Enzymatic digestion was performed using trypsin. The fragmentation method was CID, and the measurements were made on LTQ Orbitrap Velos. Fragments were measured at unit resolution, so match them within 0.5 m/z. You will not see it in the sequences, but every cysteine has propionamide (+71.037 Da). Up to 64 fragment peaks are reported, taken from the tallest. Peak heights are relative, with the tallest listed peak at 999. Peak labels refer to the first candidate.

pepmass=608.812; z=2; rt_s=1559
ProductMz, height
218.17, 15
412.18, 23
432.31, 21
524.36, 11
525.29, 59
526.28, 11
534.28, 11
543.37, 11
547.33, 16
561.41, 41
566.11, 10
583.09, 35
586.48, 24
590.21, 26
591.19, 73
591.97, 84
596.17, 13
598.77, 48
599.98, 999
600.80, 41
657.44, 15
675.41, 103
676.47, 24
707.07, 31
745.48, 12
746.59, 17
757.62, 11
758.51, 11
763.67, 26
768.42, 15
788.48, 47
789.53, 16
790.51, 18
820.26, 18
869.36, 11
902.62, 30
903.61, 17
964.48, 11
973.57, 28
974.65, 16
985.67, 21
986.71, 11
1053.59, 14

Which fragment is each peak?
218.17 -> y2 | 432.31 -> y4 | 561.41 -> y5 | 675.41 -> y6 | 788.48 -> y7 | 902.62 -> y8 | 973.57 -> y9 | 412.18 -> b4-NH3 | 525.29 -> b5-NH3 | 599.98 -> p-H2O 2+ | 526.28 -> b5-NH3 iso1 | 676.47 -> y6 iso1 | 789.53 -> y7 iso1 | 903.61 -> y8 iso1 | 974.65 -> y9 iso1

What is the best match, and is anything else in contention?
QDANLNETLAK - 99%